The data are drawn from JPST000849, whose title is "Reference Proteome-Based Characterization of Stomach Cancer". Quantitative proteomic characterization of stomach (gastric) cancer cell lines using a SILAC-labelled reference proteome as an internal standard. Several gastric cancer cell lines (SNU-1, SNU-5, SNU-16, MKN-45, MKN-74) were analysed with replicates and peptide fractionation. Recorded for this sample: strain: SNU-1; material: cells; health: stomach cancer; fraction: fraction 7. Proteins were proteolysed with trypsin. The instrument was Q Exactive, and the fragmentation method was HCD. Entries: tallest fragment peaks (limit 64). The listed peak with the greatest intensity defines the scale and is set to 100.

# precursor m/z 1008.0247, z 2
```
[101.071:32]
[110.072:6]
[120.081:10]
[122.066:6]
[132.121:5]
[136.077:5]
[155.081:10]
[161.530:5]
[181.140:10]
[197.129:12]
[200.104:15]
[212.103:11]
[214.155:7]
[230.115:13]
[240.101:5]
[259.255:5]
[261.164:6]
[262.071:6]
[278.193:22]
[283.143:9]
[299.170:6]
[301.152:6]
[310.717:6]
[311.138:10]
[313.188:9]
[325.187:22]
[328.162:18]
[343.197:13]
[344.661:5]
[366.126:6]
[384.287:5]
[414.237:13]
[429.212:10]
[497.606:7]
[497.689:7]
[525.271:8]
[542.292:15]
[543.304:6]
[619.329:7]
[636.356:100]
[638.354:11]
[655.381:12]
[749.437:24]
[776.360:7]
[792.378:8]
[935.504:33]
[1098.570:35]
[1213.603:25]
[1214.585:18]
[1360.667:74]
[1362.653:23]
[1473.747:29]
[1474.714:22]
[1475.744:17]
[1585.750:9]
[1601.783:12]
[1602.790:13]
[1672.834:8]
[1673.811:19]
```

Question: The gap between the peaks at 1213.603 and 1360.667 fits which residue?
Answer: For a gap of 147.064, the match is phenylalanine (F), with residue mass 147.068.

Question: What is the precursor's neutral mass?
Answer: 2014.035 Da. Working: subtract the proton mass 1.00728 from the m/z, then multiply by 2.

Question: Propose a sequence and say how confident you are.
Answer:
- LTQAQIFDYGEIPNFPR(+6) - 99%

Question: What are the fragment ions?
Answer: 181.140 y1, 278.193 y2, 636.356 y5, 749.437 y6, 935.504 y8, 1098.570 y9, 1213.603 y10, 1360.667 y11, 1473.747 y12, 1601.783 y13, 1672.834 y14, 343.197 b3, 414.237 b4, 542.292 b5, 655.381 b6, 261.164 y2-17, 619.329 y5-17, 197.129 b2-18, 325.187 b3-18, 525.271 b5-17, 638.354 b6-17, 1362.653 b12-17, 200.104 internal-QA, 212.103 internal-PN, 230.115 internal-TQ, 283.143 internal-TQA-18, 301.152 internal-TQA, 313.188 internal-AQI, 328.162 internal-QAQ, 429.212 internal-TQAQ, 101.071 imm Q, 120.081 imm F, 136.077 imm Y, 1602.790 y13 13C

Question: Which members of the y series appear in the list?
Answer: y1, y2, y5, y6, y8, y9, y10, y11, y12, y13 and y14.

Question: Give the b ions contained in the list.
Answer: b3, b4, b5 and b6.

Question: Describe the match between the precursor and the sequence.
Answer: With a calculated m/z of 1008.0201, the error comes to +4.6 ppm.